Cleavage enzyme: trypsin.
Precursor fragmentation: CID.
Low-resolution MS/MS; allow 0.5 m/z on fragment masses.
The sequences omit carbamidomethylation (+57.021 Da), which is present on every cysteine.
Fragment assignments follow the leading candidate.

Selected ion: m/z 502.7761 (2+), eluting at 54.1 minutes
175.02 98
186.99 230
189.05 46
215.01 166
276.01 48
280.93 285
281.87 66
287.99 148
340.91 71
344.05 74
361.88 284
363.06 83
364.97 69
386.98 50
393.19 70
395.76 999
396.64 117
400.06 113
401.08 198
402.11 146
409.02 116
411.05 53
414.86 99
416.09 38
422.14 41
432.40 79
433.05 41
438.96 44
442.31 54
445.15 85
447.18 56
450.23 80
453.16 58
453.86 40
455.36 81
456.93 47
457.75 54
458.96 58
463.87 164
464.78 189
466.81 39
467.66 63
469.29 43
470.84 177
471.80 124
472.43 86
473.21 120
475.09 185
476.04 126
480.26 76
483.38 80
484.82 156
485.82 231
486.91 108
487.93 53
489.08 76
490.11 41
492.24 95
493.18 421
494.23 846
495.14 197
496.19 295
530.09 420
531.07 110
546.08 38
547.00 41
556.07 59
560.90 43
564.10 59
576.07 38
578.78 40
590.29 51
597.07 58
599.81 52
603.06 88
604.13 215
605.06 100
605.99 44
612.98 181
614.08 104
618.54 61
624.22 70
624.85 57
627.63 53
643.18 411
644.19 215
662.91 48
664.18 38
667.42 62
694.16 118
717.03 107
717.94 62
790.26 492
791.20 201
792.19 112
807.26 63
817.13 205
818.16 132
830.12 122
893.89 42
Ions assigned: y1 175.02, y2 287.99, y3 401.08, y4 530.09, y5 643.18, y6 790.26, y6 2+ 395.76, y7 2+ 445.15, b2 215.01, b3 361.88, b4 475.09, b5 604.13, b4-H2O 456.93, a2 186.99, a5 576.07, b3 isotope 363.06, y4 isotope 531.07, b5 isotope 605.06, y5 isotope 644.19, y6 isotope 791.20
Proposed peptides:
#1 DVM(ox)IELLR | near certain
Molecular formula: C43H77N11O14S | Explained intensity: 37% | Neutral mass: 1003.538 Da | Order not fixed by the main ion series: none